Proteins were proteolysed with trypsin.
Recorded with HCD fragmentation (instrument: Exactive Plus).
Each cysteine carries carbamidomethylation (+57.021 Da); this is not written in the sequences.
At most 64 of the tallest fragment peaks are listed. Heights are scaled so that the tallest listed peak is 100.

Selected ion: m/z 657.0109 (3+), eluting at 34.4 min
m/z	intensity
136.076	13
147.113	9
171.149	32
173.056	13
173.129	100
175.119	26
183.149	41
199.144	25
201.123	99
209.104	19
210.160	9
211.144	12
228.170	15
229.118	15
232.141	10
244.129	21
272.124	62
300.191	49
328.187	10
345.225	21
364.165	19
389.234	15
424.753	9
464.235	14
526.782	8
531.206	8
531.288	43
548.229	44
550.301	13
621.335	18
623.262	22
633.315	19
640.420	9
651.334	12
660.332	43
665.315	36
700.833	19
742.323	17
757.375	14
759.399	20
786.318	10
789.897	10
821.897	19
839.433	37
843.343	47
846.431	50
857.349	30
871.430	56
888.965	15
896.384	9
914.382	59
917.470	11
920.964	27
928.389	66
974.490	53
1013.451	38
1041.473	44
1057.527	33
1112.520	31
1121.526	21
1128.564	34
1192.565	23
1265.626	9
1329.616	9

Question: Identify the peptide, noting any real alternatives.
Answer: KVVEIAHAM[+15.9949]GASVEGELGR
Probability: 99%
Other candidates: none

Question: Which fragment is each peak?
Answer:
| m/z | ion |
|---|---|
| 175.119 | y1 |
| 232.141 | y2 |
| 345.225 | y3 |
| 531.288 | y5 |
| 660.332 | y6 |
| 759.399 | y7 |
| 846.431 | y8 |
| 917.470 | y9 |
| 974.490 | y10 |
| 1121.526 | y11 |
| 1192.565 | y12 |
| 1329.616 | y13 |
| 665.315 | y13^2 |
| 700.833 | y14^2 |
| 757.375 | y15^2 |
| 821.897 | y16^2 |
| 871.430 | y17^2 |
| 920.964 | y18^2 |
| 228.170 | b2 |
| 389.234 | b7^2 |
| 424.753 | b8^2 |
| 526.782 | b10^2 |
| 1057.527 | y11-CH4SO |
| 1128.564 | y12-CH4SO |
| 1265.626 | y13-CH4SO |
| 633.315 | y13-CH4SO^2 |
| 789.897 | y16-CH4SO^2 |
| 839.433 | y17-CH4SO^2 |
| 888.965 | y18-CH4SO^2 |
| 210.160 | b2-H2O |
| 211.144 | b2-NH3 |
| 651.334 | p-NH3^3 |
| 328.187 | internal VVE |

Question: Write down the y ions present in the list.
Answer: y1, y2, y3, y5, y6, y7, y8, y9, y10, y11, y12, y13, y14, y15, y16, y17 and y18.